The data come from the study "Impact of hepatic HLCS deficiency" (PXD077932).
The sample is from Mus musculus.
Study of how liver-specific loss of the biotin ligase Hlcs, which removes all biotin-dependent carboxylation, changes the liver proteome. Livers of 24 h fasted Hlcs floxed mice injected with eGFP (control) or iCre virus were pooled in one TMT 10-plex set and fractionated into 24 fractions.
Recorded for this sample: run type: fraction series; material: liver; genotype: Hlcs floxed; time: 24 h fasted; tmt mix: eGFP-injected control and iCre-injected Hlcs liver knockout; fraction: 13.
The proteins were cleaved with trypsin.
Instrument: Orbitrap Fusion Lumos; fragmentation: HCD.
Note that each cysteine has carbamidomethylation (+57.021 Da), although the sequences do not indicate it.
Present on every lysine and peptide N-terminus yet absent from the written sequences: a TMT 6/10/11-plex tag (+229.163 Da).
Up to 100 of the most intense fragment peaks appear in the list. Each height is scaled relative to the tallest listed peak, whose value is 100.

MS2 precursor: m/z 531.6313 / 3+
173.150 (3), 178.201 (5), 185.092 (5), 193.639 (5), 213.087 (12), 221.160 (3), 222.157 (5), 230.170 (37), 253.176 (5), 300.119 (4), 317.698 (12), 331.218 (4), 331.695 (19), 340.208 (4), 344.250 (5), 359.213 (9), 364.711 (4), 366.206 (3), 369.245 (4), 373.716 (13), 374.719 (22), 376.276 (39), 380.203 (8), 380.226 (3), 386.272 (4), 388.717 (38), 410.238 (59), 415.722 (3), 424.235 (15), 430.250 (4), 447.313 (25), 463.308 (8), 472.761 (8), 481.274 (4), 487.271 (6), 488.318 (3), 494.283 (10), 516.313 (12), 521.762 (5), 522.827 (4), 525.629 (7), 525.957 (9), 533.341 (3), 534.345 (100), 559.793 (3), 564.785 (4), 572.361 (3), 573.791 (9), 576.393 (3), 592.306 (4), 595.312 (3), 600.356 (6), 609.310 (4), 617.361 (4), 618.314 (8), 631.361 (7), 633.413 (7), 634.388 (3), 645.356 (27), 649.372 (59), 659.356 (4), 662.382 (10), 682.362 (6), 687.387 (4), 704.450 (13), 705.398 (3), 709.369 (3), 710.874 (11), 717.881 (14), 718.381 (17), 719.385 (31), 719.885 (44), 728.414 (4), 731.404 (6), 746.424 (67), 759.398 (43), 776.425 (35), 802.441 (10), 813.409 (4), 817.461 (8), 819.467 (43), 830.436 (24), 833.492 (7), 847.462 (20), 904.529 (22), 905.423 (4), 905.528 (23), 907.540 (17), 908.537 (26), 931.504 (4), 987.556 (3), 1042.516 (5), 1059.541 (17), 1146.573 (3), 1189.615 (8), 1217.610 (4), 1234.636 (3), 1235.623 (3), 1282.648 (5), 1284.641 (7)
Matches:
1. RFENAPDSAK (confidence 99%)
Molecular formula: C64[13C]8H115N17[15N]2O21; Mass error: -0.2 ppm; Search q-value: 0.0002; Source protein: ELKS/Rab6-interacting/CAST family member 1 (Erc1, Q99MI1); Residues: 367-376; Observed mass: 1591.872 Da; Residues whose order the peaks leave open: none
Labelled peaks:
y(1) +K	376.276
y(2) +A	447.313
y(3) +S	534.345
y(4) +D	649.372
y(5) +P	746.424
y(5) 2+	373.716
y(6) +A	817.461
y(7) +N	931.504
b(1) +R	386.272
b(1) 2+	193.639
b(2) +F	533.341
b(3) +E	662.382
b(3) 2+	331.695
b(4) +N	776.425
b(4) 2+	388.717
b(5) +A	847.462
b(5) 2+	424.235
b(6) 2+ +P	472.761
b(7) +D	1059.541
b(8) +S	1146.573
b(8) 2+	573.791
b(9) +A	1217.610
b(9) 2+	609.310
y(4)-H2O	631.361
y(5)-H2O	728.414
y(5)-H2O 2+	364.711
y(9)-H2O	1189.615
y(9)-H2O 2+	595.312
b(2)-NH3	516.313
b(3)-NH3	645.356
b(4)-NH3	759.398
b(4)-NH3 2+	380.203
b(5)-NH3	830.436
b(5)-NH3 2+	415.722
b(7)-NH3	1042.516
b(7)-NH3 2+	521.762
b(8)-H2O 2+	564.785
a(3)	634.388
a(5)	819.467
precursor-H2O 3+	525.629
precursor-NH3 3+	525.957
internal PD-CO	185.092
internal PD	213.087
internal PDS	300.119
whole tag	230.170